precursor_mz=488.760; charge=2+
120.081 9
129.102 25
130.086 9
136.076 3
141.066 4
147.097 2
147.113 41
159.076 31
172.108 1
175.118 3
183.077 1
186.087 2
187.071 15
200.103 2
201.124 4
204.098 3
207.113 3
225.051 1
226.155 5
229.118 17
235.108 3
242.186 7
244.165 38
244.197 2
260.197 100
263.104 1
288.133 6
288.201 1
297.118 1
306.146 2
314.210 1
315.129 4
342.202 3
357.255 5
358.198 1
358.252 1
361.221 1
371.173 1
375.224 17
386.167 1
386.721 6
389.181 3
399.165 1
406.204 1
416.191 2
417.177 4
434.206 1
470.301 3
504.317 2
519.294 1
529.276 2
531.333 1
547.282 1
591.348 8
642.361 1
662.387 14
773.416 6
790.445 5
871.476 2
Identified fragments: 147.113 y1 +K, 244.165 y2 +P, 504.317 y4 +FL, 591.348 y5 +S, 662.387 y6 +A, 790.445 y7 +Q, 187.071 b2 +DA, 315.129 b3 +Q, 386.167 b4 +A, 129.102 y1-H2O, 130.086 y1-NH3, 226.155 y2-H2O, 773.416 y7-NH3, 386.721 y7-H2O++, 297.118 b3-H2O, 159.076 a2, 172.108 internal AQ-CO, 200.103 internal AQ, 207.113 internal SF-CO, 235.108 internal SF, 288.133 internal ASF-H2O, 306.146 internal ASF, 434.206 internal QASF, 120.081 F immonium
What it could be:
  DAQASFLPK	very strong
Modified residues: none
Formula: C44H69N11O14
Calculated mass: 975.5025 Da
Explained intensity: 54%
Bond coverage: 6 of 8
Residues the ladder does not order: D1-A2, F6-L7

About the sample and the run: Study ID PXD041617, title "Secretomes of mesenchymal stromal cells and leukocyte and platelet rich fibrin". Species sampled: Homo sapiens. Sample details: material: L-PRF conditioned medium; extract: conditioned medium, 3 kDa ultrafiltration. Protein digestion was performed with trypsin. Setup: LTQ Orbitrap Elite, HCD.